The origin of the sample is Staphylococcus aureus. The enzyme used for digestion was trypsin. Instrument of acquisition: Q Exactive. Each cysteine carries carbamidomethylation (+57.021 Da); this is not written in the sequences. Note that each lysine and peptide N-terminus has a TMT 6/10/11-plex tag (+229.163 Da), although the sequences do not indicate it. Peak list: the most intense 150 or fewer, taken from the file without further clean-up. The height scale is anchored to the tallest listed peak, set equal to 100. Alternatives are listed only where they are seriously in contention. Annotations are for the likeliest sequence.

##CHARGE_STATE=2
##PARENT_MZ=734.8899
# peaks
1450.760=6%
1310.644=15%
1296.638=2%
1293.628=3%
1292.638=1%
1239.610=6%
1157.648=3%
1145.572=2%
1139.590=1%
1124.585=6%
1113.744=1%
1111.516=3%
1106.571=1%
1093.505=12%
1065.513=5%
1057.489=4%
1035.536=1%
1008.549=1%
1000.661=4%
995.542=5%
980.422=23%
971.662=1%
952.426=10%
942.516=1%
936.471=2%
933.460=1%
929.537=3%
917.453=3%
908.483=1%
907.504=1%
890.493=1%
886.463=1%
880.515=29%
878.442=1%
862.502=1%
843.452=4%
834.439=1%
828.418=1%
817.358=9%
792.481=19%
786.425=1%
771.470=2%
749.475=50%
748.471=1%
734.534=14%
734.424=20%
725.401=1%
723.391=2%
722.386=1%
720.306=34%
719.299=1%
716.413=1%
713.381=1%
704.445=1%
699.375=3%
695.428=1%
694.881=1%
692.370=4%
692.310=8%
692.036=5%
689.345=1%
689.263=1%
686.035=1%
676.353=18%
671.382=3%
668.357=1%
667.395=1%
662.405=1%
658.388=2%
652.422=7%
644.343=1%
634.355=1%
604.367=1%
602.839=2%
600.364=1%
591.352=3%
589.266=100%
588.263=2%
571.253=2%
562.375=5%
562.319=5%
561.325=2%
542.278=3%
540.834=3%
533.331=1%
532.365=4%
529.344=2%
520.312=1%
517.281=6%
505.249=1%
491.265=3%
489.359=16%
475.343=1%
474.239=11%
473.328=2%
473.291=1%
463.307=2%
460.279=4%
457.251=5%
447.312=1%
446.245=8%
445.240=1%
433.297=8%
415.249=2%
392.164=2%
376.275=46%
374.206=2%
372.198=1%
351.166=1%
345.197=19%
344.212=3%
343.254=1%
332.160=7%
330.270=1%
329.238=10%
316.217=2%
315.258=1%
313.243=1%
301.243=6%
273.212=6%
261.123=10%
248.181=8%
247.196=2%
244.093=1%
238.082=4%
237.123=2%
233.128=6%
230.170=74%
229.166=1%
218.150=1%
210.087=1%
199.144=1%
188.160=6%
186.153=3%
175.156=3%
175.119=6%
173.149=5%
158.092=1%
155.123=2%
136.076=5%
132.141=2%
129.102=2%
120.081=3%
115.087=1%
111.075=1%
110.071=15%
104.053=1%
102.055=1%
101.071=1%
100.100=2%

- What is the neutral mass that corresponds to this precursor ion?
  Evaluating 2 × (m/z − 1.00728) gives 1467.765 Da.

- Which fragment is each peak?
  376.275 -> y1, 489.359 -> y2, 652.422 -> y3, 749.475 -> y4, 880.515 -> y5, 995.542 -> y6, 1124.585 -> y7, 345.197 -> b1, 474.239 -> b2, 589.266 -> b3, 720.306 -> b4, 817.358 -> b5, 980.422 -> b6, 1093.505 -> b7, 1106.571 -> y7-H2O, 571.253 -> b3-H2O, 446.245 -> a2, 692.310 -> a4, 952.426 -> a6, 1065.513 -> a7, 233.128 -> PY-CO internal, 261.123 -> PY internal, 374.206 -> PYI internal, 392.164 -> MPY internal, 505.249 -> MPYI internal, 102.055 -> imm(E), 104.053 -> imm(M), 136.076 -> imm(Y), 230.170 -> cleaved tag

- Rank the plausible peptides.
  - DEDMPYIK, 99%

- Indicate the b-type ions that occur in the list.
  b1, b2, b3, b4, b5, b6 and b7.

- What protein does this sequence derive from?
  D-lactate dehydrogenase (ldhD_1, A0A380DPW2), residues 21 to 28; number of other genes with the same peptide: 10.

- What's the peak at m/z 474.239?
  The peak at m/z 474.239 is assigned to b2, which represents the first 2 residues (DE), charge 1+.